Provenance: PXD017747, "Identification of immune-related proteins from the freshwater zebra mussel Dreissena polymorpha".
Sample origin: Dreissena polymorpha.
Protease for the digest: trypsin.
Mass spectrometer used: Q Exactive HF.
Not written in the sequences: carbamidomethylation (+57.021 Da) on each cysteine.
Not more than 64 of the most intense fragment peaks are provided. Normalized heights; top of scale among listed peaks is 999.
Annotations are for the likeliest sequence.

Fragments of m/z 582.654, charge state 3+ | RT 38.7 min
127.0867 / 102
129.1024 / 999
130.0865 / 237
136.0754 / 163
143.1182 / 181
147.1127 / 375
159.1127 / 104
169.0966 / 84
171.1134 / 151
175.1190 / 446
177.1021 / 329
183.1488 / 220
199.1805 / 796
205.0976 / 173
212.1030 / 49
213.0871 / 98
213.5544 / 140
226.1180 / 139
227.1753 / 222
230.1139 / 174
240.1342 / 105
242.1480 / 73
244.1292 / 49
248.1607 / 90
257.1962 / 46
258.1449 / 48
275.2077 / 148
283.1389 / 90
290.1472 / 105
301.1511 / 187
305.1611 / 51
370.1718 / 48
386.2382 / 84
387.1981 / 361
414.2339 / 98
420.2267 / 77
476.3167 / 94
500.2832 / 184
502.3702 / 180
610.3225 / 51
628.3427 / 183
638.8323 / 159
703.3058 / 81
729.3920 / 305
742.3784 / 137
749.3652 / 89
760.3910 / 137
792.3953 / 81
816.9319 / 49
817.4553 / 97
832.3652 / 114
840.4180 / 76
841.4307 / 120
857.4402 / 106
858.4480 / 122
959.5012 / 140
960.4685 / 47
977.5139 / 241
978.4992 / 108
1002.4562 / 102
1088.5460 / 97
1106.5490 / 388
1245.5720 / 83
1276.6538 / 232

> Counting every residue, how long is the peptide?
Length: 16 residues.

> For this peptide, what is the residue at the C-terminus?
Lysine (K)

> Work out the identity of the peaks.
y(1) +K at 147.1127 | y(2) +K at 275.2077 | y(4) +KV at 502.3702 | y(8) at 977.5139 | y(9) +E at 1106.5490 | y(10)^2 +I at 610.3225 | y(11) +G at 1276.6538 | y(11)^2 at 638.8323 | y(14)^2 +GSV at 760.3910 | y(15)^2 +L at 816.9319 | b(2) +IL at 227.1753 | y(1)-H2O at 129.1024 | y(1)-NH3 at 130.0865 | y(2)-H2O at 257.1962 | y(8)-H2O at 959.5012 | y(9)-H2O at 1088.5460 | a(2) at 199.1805 | internal-GSV-H2O at 226.1180 | internal-LGS-H2O at 240.1342 | internal-GSV at 244.1292 | internal-LGS at 258.1449 | internal-GSVG at 301.1511 | internal-ADKV at 414.2339

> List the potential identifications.
ILGSVGIECEADKVKK (99%)

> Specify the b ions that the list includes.
b2.

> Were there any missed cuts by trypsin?
The chain stayed uncut after K13 and K15, which makes 2.

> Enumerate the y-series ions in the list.
y1, y2, y4, y8, y9, y10, y11, y14 and y15.